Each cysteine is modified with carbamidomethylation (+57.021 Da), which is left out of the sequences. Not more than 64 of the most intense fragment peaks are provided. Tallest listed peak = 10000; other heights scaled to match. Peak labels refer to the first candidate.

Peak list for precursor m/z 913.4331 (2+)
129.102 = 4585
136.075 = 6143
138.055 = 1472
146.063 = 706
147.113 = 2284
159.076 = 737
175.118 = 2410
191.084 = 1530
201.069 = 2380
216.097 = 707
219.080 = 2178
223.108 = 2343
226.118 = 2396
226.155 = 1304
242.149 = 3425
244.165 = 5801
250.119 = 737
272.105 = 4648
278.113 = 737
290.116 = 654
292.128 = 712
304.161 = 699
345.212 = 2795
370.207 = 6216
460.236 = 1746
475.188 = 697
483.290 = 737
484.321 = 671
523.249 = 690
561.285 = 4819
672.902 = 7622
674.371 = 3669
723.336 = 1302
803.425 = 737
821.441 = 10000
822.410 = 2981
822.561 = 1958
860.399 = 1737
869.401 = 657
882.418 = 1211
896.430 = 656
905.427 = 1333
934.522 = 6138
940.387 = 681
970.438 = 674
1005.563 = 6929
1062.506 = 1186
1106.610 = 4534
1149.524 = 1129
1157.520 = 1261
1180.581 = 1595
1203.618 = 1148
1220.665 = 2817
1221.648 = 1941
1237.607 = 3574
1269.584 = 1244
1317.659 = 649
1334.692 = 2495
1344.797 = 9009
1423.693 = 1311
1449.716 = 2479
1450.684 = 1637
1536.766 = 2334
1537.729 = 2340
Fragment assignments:
y1 147.113
y2 244.165
y3 345.212
y4 460.236
y5 561.285
y6 674.371
y7 821.441
y8 934.522
y9 1005.563
y10 1106.610
y12 1334.692
y13 1449.716
y14 1536.766
b2 219.080
b3 290.116
y1-H2O 129.102
y2-H2O 226.155
y7-H2O 803.425
y11-NH3 1203.618
y12-NH3 1317.659
b2-H2O 201.069
b3-H2O 272.105
a2 191.084
internal SA 159.076
internal NT 216.097
First choice: MSASDNNTAIFLTDTPK - confident, 99%
Modifications: none
Molecular formula: C77H124N20O29S
Calculated mass: 1824.8564 Da
Cleavages seen: 14 of 16
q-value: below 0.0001
Protein's organism: Nasonia vitripennis
Neutral mass: 1824.852 Da
Order taken from the database: M1-S2

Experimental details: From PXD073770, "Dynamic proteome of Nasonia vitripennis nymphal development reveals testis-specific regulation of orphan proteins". The sample was prepared from Nasonia vitripennis. Digestion enzyme: trypsin. The measurements were made on Q Exactive HF.